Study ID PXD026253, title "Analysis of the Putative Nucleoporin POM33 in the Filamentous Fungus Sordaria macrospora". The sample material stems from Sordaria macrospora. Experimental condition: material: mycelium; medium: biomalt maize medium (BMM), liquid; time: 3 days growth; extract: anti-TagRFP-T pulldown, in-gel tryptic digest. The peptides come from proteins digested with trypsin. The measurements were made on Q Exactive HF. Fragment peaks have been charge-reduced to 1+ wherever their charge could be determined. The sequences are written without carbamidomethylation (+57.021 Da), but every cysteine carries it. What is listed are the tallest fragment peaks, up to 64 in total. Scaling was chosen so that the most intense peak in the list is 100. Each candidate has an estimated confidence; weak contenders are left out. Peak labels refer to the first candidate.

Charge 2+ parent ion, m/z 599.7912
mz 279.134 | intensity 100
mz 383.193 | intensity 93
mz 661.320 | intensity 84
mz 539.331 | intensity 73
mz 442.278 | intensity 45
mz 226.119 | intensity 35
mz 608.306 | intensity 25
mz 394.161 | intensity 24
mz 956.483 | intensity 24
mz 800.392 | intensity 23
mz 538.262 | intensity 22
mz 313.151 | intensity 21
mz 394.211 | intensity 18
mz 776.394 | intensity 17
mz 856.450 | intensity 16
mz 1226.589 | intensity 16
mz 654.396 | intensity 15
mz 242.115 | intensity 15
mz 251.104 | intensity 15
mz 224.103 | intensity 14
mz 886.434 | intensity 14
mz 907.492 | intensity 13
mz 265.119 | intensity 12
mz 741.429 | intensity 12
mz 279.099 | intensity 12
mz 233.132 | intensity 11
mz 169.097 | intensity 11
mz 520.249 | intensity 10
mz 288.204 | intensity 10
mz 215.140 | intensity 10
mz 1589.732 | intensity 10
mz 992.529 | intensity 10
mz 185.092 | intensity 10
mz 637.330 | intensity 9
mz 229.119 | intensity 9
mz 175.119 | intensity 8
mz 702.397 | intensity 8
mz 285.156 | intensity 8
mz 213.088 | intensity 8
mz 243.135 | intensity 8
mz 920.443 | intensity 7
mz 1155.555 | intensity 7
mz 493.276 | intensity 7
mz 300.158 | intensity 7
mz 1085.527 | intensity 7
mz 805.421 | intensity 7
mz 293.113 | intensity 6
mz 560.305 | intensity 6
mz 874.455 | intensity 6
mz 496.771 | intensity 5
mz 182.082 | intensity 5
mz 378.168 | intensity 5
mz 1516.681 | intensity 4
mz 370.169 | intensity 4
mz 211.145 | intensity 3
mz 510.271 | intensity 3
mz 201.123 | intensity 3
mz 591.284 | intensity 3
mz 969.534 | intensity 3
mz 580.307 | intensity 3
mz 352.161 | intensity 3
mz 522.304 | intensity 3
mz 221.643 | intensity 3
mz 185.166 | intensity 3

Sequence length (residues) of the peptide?
Residue count: 12.

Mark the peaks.
182.082 y1, 279.134 y2, 394.161 y3, 661.320 y6, 886.434 y8, 242.115 b3, 313.151 b4, 538.262 b6, 805.421 b9, 920.443 b10, 224.103 b3-H2O, 520.249 b6-H2O, 285.156 a4, 383.193 PGID internal, 394.211 PAPQ internal, 493.276 PQPGI internal, 608.306 PQPGID internal

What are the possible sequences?
- GSPAPQPGIDPY - very strong

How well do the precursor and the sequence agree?
The calculated m/z comes out at 599.7906, for an error of +1.0 ppm.

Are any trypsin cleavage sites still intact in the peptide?
Missed sites: 0.

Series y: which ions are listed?
y1, y2, y3, y6 and y8.